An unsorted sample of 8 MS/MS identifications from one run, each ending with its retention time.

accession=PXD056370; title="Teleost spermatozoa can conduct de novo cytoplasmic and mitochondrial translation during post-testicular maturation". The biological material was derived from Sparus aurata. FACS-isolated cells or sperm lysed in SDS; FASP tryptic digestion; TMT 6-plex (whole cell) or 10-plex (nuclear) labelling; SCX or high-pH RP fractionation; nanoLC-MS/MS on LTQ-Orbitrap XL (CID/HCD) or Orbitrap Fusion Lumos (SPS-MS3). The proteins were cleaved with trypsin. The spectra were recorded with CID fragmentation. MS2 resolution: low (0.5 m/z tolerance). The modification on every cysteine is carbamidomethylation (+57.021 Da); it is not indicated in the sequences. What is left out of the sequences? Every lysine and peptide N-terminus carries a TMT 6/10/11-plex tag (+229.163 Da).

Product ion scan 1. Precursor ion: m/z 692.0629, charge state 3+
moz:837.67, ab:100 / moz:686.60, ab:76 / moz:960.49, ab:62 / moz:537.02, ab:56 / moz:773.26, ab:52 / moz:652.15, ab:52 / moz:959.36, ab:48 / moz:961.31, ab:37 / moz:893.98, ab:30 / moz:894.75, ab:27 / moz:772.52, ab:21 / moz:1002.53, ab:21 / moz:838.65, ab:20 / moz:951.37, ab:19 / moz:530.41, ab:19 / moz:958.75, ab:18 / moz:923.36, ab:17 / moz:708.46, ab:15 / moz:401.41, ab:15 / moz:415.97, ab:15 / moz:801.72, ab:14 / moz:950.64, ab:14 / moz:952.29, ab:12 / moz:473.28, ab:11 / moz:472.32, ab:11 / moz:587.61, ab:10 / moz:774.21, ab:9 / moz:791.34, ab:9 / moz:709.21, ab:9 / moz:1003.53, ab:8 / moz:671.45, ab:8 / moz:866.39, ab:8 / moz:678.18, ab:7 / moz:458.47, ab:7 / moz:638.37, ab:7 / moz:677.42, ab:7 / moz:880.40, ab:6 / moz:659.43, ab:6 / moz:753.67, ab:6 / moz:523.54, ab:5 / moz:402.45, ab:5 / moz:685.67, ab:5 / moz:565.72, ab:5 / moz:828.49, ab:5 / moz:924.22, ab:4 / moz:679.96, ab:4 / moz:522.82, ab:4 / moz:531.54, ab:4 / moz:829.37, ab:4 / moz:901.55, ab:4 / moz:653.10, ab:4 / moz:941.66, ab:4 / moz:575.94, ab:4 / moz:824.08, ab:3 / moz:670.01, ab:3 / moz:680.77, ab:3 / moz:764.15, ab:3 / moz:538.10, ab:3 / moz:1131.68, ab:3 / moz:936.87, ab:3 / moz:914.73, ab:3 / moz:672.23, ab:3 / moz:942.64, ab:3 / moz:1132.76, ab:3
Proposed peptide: NEKLETEIEELLR (99%)
Labelled peaks: y_3+ 401.41, y_4+ 530.41, y_5+ 659.43, y_6+ 772.52, y_7+ 901.55, y_8+ 1002.53, y_9+ 1131.68, y_11++ 801.72, b_2+ 473.28, b_3++ 415.97, b_4++ 472.32, b_5++ 537.02, b_6++ 587.61, b_7++ 652.15, b_8++ 708.46, b_9++ 773.26, b_10++ 837.67, b_11++ 893.98, b_12++ 950.64, y_3+ iso1 402.45, y_4+ iso1 531.54, y_8+ iso1 1003.53
Elution time: 139.4 minutes

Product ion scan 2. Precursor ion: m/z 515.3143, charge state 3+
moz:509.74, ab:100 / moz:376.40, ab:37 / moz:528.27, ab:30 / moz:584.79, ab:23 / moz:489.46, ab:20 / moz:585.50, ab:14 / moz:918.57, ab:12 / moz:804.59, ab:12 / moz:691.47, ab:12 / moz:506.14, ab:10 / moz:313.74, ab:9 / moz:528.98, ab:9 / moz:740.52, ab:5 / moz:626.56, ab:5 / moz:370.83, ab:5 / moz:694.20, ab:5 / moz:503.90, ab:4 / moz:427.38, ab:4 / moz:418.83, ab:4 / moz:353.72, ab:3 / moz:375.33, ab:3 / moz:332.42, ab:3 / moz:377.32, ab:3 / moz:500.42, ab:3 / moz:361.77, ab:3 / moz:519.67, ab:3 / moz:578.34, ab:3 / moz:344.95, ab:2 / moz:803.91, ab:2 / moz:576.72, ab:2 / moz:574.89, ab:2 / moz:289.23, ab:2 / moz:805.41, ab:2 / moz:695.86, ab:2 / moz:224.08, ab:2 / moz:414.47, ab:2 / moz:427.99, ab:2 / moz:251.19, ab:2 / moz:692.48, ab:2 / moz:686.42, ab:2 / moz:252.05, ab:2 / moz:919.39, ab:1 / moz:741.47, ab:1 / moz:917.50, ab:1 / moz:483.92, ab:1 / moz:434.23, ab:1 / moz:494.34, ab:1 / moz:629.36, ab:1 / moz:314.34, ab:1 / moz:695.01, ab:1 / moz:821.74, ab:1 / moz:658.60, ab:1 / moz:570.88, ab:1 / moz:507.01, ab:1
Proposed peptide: FNSIINHIK (99%)
Labelled peaks: y_1+ 376.40, y_2+ 489.46, y_3+ 626.56, y_3++ 313.74, y_4+ 740.52, y_4++ 370.83, y_5++ 427.38, b_1+ 377.32, b_3+ 578.34, b_4+ 691.47, b_5+ 804.59, b_6+ 918.57, b_7++ 528.27, b_8++ or y_8++ 584.79, precursor-H2O+++ 509.74, b_4+ iso1 692.48, y_4+ iso1 741.47, b_5+ iso1 805.41, b_6+ iso1 919.39
Elution time: 104.3 minutes

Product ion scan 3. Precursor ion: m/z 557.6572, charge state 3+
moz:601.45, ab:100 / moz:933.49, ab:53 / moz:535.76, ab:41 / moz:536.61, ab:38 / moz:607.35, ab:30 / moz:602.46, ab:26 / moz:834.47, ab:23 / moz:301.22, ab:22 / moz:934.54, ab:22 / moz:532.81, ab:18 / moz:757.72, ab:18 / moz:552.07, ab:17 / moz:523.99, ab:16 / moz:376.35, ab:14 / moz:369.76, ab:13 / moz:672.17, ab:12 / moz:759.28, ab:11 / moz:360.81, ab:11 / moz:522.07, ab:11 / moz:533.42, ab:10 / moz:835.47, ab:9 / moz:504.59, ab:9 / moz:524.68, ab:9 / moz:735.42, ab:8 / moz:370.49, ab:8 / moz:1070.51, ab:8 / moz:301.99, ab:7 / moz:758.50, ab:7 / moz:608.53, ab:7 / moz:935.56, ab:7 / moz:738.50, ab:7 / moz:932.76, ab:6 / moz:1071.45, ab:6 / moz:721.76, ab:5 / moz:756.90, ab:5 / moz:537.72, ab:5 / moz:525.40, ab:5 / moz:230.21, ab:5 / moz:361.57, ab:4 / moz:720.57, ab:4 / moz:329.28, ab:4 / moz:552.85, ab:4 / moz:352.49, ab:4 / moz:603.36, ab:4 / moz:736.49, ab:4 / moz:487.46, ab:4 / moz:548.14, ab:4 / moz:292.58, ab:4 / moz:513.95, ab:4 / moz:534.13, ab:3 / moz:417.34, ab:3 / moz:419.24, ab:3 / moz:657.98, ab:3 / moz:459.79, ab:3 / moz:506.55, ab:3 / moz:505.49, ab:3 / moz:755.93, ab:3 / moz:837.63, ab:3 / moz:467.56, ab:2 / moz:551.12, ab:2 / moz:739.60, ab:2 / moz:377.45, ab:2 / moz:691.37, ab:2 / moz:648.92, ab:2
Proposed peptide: VYDQVVHPQK (99%)
Labelled peaks: y_1+ 376.35, y_3+ 601.45, y_4+ 738.50, y_4++ 369.76, y_5+ 837.63, y_5++ 419.24, y_7++ 532.81, y_9++ 672.17, b_1+ 329.28, b_3+ 607.35, b_4+ 735.42, b_5+ 834.47, b_6+ 933.49, b_7++ 535.76, a_1+ or y_3++ 301.22, precursor-H2O+++ 552.07, y_1+ iso1 377.45, y_3+ iso1 602.46, b_3+ iso1 608.53, b_4+ iso1 736.49, y_4+ iso1 739.60, b_5+ iso1 835.47, b_6+ iso1 934.54
Elution time: 76.7 minutes

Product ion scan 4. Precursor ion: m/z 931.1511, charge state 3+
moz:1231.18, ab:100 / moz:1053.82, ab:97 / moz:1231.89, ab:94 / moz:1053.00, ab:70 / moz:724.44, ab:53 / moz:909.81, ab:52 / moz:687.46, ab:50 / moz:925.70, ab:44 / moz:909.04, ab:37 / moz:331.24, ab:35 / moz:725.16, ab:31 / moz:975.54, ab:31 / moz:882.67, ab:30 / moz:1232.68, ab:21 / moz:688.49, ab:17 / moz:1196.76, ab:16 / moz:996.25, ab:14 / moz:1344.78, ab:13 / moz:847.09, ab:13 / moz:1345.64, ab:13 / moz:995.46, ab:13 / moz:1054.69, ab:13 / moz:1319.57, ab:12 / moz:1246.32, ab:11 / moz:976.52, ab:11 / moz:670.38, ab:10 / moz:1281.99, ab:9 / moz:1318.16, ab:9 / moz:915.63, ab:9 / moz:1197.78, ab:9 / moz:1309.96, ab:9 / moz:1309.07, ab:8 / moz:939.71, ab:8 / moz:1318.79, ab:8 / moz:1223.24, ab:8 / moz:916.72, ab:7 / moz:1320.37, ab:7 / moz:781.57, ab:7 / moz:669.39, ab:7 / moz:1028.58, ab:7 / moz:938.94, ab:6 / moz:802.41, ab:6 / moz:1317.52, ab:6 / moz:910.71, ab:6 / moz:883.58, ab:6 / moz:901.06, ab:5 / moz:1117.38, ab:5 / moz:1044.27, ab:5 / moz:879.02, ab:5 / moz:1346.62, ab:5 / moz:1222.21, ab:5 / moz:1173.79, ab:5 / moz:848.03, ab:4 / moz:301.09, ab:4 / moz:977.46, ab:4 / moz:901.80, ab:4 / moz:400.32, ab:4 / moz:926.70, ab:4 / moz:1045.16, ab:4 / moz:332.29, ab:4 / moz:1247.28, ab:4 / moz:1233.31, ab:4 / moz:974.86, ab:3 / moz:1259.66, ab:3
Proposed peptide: AVGACATDKDNMAIIDQLDGVR (99%)
Labelled peaks: y_3+ 331.24, y_6+ 687.46, y_7+ 802.41, y_8+ 915.63, y_9+ 1028.58, y_12+ 1344.78, y_14++ 909.04, y_20++ 1196.76, y_21++ 1246.32, b_2+ 400.32, b_8+ 975.54, b_10++ 724.44, b_11++ 781.57, b_12++ 847.09, b_13++ 882.67, b_15++ 995.46, b_17++ 1117.38, b_18++ 1173.79, b_19++ 1231.18, b_20++ 1259.66, b_21++ 1309.07, y_6-H2O+ 669.39, b_19-H2O++ 1222.21, b_5-H2O+ or y_6-NH3+ 670.38, b_16++ or y_17++ 1053.00, b_8+ iso1 976.52, y_12+ iso1 1345.64
Elution time: 115.3 minutes

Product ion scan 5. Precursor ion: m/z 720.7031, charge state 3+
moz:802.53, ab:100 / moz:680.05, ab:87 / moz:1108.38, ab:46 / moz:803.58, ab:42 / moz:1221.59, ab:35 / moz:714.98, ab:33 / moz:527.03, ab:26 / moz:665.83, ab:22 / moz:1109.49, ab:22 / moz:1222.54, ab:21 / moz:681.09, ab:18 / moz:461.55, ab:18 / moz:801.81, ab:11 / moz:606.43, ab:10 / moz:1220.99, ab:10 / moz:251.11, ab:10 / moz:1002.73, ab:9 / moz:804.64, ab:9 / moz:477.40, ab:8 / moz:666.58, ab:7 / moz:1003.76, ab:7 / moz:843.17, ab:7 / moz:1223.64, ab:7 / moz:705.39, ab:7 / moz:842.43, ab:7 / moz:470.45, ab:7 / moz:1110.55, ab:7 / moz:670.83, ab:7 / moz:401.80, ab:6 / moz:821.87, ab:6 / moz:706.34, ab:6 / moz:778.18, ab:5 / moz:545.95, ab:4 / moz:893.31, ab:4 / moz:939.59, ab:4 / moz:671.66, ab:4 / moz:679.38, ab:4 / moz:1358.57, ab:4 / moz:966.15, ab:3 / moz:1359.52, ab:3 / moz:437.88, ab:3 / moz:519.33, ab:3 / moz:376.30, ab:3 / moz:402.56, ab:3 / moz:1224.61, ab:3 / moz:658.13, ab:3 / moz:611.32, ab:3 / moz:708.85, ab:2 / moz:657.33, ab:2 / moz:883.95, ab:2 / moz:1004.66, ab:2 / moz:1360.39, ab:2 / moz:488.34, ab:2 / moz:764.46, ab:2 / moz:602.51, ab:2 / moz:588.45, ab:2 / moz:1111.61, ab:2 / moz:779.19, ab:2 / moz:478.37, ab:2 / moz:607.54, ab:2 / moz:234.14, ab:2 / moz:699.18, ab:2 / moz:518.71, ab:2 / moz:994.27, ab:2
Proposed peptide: CESGTQTDLHPVETK (99%)
Labelled peaks: y_1+ 376.30, y_2+ 477.40, y_3+ 606.43, y_4+ 705.39, y_5+ 802.53, y_5++ 401.80, y_6+ 939.59, y_6++ 470.45, y_7++ 527.03, b_2+ 519.33, b_5+ 764.46, b_8+ 1108.38, b_9+ 1221.59, b_9++ 611.32, b_10+ 1358.57, b_10++ 680.05, b_13++ 842.43, b_7-H2O++ 488.34, b_8-H2O++ 545.95, b_10-H2O++ 670.83, b_14-H2O++ 883.95, precursor-H2O+++ 714.98, y_2+ iso1 478.37, y_3+ iso1 607.54, y_5+ iso1 803.58, b_8+ iso1 1109.49, b_9+ iso1 1222.54, b_10+ iso1 1359.52
Elution time: 68.7 minutes

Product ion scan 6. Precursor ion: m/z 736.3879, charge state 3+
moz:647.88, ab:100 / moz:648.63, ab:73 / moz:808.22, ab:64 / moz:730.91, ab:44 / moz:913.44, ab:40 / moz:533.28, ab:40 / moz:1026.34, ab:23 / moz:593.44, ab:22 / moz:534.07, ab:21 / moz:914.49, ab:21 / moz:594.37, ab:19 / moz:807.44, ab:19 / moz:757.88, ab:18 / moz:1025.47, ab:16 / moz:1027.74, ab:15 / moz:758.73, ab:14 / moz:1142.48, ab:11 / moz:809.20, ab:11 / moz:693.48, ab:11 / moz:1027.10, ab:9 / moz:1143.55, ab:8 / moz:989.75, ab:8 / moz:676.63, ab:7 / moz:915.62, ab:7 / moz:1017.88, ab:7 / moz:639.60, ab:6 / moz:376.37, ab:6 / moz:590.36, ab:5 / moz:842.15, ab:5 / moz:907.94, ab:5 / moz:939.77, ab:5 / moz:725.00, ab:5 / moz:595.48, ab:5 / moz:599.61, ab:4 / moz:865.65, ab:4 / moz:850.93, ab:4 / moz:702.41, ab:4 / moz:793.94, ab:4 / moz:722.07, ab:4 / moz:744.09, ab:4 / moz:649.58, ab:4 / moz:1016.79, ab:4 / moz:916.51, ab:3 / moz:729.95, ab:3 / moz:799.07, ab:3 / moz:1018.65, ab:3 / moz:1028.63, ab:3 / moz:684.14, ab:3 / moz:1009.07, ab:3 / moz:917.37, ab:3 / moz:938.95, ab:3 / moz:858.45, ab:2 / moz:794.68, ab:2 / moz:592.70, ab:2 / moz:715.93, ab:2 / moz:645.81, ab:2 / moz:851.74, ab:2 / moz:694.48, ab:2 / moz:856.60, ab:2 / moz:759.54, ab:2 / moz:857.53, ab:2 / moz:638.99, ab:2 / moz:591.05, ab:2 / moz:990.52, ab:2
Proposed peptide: TFDKDNDGYVSMK (99%)
Labelled peaks: y_1+ 376.37, y_4+ 693.48, y_6+ 913.44, y_8+ 1142.48, y_10++ 808.22, y_11++ 865.65, y_12++ 938.95, b_3+ 593.44, b_5++ 533.28, b_6++ 590.36, b_7++ 647.88, b_9++ 757.88, b_10++ 807.44, b_11++ 850.93, y_4+ iso1 694.48, y_6+ iso1 914.49, y_8+ iso1 1143.55
Elution time: 90.2 minutes

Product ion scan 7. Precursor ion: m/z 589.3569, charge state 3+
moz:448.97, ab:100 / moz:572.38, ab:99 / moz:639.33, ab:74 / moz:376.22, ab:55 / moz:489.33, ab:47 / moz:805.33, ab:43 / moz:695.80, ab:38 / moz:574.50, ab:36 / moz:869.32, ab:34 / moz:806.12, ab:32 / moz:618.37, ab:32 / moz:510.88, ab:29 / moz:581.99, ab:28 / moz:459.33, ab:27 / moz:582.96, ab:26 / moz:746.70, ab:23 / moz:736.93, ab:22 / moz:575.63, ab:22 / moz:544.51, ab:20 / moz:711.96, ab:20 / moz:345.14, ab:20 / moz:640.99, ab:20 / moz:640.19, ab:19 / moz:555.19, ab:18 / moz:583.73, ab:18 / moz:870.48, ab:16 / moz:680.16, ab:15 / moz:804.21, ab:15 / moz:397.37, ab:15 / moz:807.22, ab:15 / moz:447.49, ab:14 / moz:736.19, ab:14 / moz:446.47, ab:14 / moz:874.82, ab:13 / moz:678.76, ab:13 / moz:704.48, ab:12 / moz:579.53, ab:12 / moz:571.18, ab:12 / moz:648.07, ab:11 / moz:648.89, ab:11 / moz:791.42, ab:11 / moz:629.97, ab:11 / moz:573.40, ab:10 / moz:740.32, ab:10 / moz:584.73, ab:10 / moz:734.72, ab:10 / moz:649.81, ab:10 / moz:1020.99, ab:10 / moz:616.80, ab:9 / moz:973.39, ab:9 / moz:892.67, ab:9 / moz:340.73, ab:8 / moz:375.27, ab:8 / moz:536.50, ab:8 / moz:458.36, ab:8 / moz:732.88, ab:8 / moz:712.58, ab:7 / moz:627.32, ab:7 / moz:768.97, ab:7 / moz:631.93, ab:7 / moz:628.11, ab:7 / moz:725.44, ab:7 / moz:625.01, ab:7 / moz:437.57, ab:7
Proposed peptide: AHELLVQQEIK (99%)
Labelled peaks: y_1+ 376.22, y_2+ 489.33, y_3+ 618.37, y_6+ 973.39, b_4++ 340.73, b_5++ 397.37, b_6+ 892.67, b_7++ 510.88, b_9++ 639.33, b_10++ 695.80
Elution time: 84.2 minutes

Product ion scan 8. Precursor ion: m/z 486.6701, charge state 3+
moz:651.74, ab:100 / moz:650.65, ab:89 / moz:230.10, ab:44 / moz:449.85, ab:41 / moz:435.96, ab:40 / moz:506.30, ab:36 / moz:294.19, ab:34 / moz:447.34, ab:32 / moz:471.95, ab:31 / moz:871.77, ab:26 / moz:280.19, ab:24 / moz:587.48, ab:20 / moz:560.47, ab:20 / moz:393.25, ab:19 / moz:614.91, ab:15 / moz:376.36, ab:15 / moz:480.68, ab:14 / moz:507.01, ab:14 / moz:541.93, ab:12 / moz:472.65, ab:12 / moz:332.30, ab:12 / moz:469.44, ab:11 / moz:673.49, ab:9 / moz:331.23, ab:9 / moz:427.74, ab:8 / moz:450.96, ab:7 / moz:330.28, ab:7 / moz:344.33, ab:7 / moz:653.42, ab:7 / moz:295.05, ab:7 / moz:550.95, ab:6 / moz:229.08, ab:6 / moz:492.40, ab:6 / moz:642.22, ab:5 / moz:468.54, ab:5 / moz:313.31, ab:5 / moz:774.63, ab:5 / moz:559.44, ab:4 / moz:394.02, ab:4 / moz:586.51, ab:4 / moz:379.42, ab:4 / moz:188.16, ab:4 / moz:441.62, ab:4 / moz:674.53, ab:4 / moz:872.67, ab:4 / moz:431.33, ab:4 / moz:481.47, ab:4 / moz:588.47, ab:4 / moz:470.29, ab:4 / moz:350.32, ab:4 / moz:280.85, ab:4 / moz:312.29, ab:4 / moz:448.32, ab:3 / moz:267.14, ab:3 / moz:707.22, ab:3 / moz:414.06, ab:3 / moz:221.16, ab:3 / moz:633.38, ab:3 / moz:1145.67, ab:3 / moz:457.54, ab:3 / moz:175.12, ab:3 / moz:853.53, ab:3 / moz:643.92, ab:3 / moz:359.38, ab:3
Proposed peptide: KPTLIAK (99%)
Labelled peaks: y_1+ 376.36, y_2+ 447.34, y_3+ 560.47, y_3++ 280.85, y_4+ 673.49, y_5+ 774.63, y_6+ 871.77, b_1+ 587.48, b_1++ 294.19, b_3++ 393.25, b_4++ 449.85, b_5++ 506.30, b_6++ 541.93, y_1-NH3+ 359.38, a_1+ 559.44, precursor-H2O+++ 480.68, y_2+ iso1 448.32, b_1+ iso1 588.47, y_4+ iso1 674.53, y_6+ iso1 872.67
Elution time: 78.4 minutes